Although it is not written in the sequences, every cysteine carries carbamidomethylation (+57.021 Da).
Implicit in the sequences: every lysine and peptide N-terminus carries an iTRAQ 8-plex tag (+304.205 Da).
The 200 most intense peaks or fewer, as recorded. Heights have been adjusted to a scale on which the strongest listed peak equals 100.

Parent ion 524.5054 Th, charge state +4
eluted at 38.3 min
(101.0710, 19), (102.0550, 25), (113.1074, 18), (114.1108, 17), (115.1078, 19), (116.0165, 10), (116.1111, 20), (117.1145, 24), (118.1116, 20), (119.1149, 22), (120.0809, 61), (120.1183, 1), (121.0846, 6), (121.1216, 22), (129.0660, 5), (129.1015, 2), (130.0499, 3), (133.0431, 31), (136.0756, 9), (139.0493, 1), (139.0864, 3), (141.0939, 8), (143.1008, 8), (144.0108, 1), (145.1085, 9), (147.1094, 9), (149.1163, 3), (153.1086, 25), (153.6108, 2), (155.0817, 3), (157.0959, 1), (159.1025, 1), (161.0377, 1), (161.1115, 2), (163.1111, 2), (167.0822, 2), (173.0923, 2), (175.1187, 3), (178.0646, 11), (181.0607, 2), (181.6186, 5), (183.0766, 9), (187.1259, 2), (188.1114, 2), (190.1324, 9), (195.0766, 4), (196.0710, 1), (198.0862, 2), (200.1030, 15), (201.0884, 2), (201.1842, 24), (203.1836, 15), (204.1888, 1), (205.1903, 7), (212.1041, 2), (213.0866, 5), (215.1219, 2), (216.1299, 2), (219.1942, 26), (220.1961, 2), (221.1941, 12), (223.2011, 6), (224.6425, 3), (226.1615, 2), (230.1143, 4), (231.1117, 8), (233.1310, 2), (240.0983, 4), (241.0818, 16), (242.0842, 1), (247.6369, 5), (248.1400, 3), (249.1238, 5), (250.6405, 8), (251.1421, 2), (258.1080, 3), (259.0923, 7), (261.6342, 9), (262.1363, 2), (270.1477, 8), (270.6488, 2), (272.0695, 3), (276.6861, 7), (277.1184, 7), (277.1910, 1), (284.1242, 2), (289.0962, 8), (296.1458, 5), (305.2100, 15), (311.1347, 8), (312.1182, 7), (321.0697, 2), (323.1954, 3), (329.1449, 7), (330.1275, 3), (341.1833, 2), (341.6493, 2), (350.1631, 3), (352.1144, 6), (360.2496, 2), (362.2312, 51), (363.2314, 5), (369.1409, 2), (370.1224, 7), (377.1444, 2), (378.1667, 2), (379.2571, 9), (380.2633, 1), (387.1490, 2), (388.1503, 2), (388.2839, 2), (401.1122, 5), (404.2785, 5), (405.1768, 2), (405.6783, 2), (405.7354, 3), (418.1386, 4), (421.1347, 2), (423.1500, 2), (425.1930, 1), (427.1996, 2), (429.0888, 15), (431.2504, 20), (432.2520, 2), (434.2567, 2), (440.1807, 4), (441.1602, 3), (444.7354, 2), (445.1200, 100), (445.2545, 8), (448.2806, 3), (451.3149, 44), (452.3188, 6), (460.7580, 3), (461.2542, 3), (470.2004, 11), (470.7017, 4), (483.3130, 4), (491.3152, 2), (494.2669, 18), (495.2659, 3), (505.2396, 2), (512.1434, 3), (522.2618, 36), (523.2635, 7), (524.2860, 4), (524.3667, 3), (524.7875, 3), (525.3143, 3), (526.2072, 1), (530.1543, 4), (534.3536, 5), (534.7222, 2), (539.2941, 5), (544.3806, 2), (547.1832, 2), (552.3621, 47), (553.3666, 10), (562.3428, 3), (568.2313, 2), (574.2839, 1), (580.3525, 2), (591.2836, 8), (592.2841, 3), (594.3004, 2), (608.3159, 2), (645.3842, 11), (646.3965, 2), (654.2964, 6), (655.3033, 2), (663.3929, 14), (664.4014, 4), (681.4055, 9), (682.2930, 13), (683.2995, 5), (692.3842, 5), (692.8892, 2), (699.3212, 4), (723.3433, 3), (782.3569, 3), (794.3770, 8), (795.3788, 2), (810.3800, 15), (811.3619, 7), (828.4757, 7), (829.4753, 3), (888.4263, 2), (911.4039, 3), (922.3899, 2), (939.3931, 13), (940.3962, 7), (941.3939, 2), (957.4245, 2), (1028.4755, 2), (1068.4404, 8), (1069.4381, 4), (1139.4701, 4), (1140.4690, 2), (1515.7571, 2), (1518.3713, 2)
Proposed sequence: GCCQEEAQFETK [confident]
Molecular formula: C73[13C]14H139N23[15N]2O30S2 | Monoisotopic mass: 2093.9971 Da | Mass error: -2.2 ppm | Bonds covered: 10 of 11 | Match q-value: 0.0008 | Measured neutral mass: 2093.992 Da | Order not shown by the fragments: Q4-E5
Peak identities:
ion	m/z
y(1)	451.3149
y(1)²⁺	226.1615
y(2)	552.3621
y(2)²⁺	276.6861
y(3)	681.4055
y(4)	828.4757
b(1)	362.2312
b(2)	522.2618
b(3)	682.2930
b(5)	939.3931
b(6)	1068.4404
b(7)	1139.4701
y(2)-H2O	534.3536
y(3)-H2O	663.3929
y(4)-H2O²⁺	405.7354
a(2)	494.2669
a(3)	654.2964
a(5)	911.4039
internal EAQ-H2O	311.1347
internal EEA-H2O	312.1182
internal EAQ	329.1449
internal EEA	330.1275
internal QEE-H2O	369.1409
internal FET	378.1667
internal QEE	387.1490
internal QFE	405.1768
internal CQE	418.1386
internal CQEE	547.1832
imm Q	101.0710
imm E	102.0550
imm C(cam)	133.0431
cleaved tag	305.2100
reporter	113.1074
reporter	114.1108
reporter	115.1078
reporter	116.1111
reporter	117.1145
reporter	118.1116
reporter	119.1149
reporter	120.1183
reporter	121.1216
y(2)²⁺ 13C	277.1910
b(1) 13C	363.2314
y(1) 13C	452.3188
a(2) 13C	495.2659
b(2) 13C	523.2635
y(2) 13C	553.3666
a(3) 13C	655.3033
y(3)-H2O 13C	664.4014
b(3) 13C	683.2995
y(4) 13C	829.4753
b(5) 13C	940.3962
b(5) 13C2	941.3939
b(6) 13C	1069.4381
b(7) 13C	1140.4690

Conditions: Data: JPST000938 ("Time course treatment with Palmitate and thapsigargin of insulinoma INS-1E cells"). Sample organism: Rattus rattus. Sample details: material: INS-1E insulinoma cells; strain: INS-1E. The digest was prepared with trypsin. MS/MS on LTQ Orbitrap Velos, fragmentation by HCD.